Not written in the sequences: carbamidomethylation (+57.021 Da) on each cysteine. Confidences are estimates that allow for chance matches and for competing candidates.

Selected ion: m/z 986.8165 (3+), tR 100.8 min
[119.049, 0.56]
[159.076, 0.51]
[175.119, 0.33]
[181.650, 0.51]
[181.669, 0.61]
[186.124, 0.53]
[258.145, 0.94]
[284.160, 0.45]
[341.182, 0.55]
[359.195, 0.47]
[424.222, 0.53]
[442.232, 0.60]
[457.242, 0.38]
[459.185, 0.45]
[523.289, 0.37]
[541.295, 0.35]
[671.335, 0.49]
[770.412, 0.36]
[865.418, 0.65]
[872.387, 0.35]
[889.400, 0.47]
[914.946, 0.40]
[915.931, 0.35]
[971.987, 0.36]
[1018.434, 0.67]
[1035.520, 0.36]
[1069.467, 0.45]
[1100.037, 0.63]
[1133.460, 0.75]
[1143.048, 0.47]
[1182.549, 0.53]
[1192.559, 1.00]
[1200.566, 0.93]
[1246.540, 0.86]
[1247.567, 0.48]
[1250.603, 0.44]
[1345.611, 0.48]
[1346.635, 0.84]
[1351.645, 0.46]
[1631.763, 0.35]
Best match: TGVTTVDSGAQLVVGDLVLDEDSHEVM[Oxidation]R - 0.99
PTMs: oxidation on M27
Elemental formula: C123H204N34O48S
Precursor mass error: -0.4 ppm
Matched intensity: 51%
Bond coverage: 14 of 27
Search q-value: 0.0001
Organism: Mycobacterium tuberculosis
Measured neutral mass: 2957.428 Da
Peaks accounted for:
| m/z | ion |
|---|---|
| 159.076 | b2 |
| 175.119 | y1 |
| 258.145 | b3 |
| 341.182 | b4-H2O |
| 359.195 | b4 |
| 442.232 | b5-H2O |
| 541.295 | b6-H2O |
| 865.418 | y15++ |
| 889.400 | y7 |
| 914.946 | y16++ |
| 1018.434 | y8 |
| 1035.520 | y18++ |
| 1069.467 | y9-CH4SO |
| 1133.460 | y9 |
| 1143.048 | y21++ |
| 1182.549 | y10-CH4SO |
| 1200.566 | y22++ |
| 1246.540 | y10 |
| 1345.611 | y11 |

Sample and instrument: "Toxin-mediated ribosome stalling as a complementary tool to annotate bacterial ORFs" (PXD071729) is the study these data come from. Source species: Mycobacterium tuberculosis H37Rv. The digest was prepared with trypsin. MS instrument: Orbitrap Eclipse.